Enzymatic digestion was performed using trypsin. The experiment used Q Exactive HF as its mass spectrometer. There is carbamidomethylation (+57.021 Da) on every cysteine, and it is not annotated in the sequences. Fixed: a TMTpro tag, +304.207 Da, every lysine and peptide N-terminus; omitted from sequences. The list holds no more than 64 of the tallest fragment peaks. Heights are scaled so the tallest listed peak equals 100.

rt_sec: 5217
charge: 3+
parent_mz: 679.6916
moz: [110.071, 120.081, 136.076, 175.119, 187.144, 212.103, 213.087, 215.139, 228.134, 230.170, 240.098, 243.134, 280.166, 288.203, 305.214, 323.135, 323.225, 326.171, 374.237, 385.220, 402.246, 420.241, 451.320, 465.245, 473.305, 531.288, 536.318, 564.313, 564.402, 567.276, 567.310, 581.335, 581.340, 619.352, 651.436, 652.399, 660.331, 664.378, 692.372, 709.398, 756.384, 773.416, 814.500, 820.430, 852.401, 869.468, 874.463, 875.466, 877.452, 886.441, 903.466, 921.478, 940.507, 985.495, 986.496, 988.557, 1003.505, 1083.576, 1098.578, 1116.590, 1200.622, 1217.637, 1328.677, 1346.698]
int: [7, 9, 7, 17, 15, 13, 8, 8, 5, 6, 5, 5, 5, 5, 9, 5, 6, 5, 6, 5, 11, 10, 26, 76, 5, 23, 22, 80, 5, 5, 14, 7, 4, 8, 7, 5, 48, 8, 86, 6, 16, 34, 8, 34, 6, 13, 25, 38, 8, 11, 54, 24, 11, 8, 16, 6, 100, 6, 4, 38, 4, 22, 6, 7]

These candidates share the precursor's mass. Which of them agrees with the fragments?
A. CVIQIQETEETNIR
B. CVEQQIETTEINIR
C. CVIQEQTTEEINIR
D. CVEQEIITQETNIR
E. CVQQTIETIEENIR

E

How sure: very high
Matched peaks: 175.12 is y1; 288.20 is y2; 402.25 is y3; 531.29 is y4; 660.33 is y5; 773.42 is y6; 874.46 is y7; 1003.51 is y8; 1116.59 is y9; 1217.64 is y10; 465.25 is b1; 564.31 is b2; 692.37 is b3; 820.43 is b4; 921.48 is b5; 385.22 is y3-NH3; 756.38 is y6-NH3; 985.50 is y8-H2O; 1098.58 is y9-H2O; 1328.68 is y11-NH3; 903.47 is b5-H2O; 536.32 is a2; 664.38 is a3; 187.14 is int(TI-CO); 215.14 is int(TI); 228.13 is int(VQ); 243.13 is int(IE); 305.21 is cleaved tag